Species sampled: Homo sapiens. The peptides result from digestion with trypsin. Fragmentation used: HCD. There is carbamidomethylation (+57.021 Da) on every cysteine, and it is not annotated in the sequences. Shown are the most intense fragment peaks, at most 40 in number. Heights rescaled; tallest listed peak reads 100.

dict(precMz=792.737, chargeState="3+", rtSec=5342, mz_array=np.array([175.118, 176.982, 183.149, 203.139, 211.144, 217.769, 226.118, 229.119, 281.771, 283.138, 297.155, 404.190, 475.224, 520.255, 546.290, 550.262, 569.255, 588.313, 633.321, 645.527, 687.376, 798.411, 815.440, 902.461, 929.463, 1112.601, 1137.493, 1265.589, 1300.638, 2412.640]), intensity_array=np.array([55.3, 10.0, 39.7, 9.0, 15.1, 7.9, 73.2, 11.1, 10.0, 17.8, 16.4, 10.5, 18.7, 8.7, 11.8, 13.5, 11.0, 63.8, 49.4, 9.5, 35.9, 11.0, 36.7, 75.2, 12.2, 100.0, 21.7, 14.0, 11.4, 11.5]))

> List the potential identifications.
DKEFIPQAFGMPLSQVIANDR - firm

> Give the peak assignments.
175.118 y1, 404.190 y3, 475.224 y4, 588.313 y5, 687.376 y6, 815.440 y7, 902.461 y8, 1112.601 y10, 633.321 b5, 929.463 b8, 798.411 y7-NH3, 226.118 b2-H2O, 183.149 internal IP-CO, 211.144 internal IP, 297.155 internal PQA

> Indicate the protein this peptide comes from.
Rho GTPase-activating protein 6 (ARHGAP6, O43182), residues 272 to 292.